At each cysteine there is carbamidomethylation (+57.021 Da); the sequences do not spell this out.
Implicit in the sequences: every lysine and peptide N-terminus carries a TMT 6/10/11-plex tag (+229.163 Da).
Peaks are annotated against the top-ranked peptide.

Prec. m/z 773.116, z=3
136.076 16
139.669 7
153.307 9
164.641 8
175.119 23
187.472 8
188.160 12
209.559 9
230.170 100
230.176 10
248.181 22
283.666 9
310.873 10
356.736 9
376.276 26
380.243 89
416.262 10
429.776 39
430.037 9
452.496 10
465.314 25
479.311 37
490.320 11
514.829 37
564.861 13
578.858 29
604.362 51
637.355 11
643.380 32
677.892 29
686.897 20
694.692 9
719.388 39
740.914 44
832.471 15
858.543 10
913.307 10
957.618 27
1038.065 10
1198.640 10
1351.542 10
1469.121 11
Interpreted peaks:
y1: 376.276
y2: 490.320
y4: 604.362
y5: 719.388
y6: 832.471
b3^2: 380.243
b4: 858.543
b4^2: 429.776
b5: 957.618
b5^2: 479.311
b6^2: 514.829
b7^2: 578.858
b8^2: 643.380
b9^2: 686.897
b9-H2O^2: 677.892
intact tag: 230.170
Matches:
1. GKDVVAQESLLDGGNK 99%
Modifications: only the fixed ones; Chemical formula: C92[13C]12H176N23[15N]3O32; Matched intensity: 64%; Cleavages seen: 12 of 15; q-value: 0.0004; Precursor neutral mass: 2316.326 Da; Stretches of unproven order: G1-D3

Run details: Species: Rattus norvegicus. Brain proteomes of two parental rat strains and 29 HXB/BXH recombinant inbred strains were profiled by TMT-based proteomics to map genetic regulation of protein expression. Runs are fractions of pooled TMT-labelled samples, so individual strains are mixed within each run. The sample: material: whole brain. Protease: trypsin. MS2 spectra: HCD, acquired on Orbitrap Fusion.